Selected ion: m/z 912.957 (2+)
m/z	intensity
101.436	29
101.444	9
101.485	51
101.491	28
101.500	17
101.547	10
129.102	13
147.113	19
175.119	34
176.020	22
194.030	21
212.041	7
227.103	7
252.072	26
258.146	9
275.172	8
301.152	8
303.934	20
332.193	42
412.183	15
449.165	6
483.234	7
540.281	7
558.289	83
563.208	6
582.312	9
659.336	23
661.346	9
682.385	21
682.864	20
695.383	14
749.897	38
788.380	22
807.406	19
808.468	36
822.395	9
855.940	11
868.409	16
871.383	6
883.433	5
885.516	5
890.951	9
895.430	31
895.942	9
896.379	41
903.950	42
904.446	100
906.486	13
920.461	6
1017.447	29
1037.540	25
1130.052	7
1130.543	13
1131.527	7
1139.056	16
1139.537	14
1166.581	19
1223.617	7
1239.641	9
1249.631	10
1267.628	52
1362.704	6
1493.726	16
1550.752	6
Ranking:
#1 NPDRVLIGGDETPEGQK (confidence 99%)
PTMs: none
Calculated monoisotopic mass: 1823.9014 Da
Protein's organism: Mus musculus
Measured neutral mass: 1823.899 Da
Order not fixed by the main ion series: V5-L6, G8-D10, P13-E14
Explained peaks:
- 129.102: y1-H2O
- 147.113: y1
- 227.103: int PE
- 258.146: y2-NH3
- 275.172: y2
- 332.193: y3
- 412.183: int PEGQ
- 483.234: b4
- 540.281: y5-H2O
- 558.289: y5
- 659.336: y6
- 695.383: b6
- 749.897: y14(2+)
- 788.380: y7
- 807.406: y15(2+)
- 808.468: b7
- 855.940: y16(2+)
- 903.950: p-H2O(2+)
- 904.446: p-NH3(2+)
- 1017.447: y10
- 1037.540: b10
- 1130.543: y11
- 1166.581: b11
- 1239.641: a12
- 1267.628: b12
- 1493.726: b14
- 1550.752: b15

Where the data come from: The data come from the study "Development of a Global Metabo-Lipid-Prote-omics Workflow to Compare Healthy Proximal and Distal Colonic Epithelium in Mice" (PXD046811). The material is from Mus musculus. Recorded for this sample: genotype: wild type; health: healthy. Proteins were cut into peptides with trypsin. The instrument was Q Exactive HF-X, and the fragmentation method was HCD.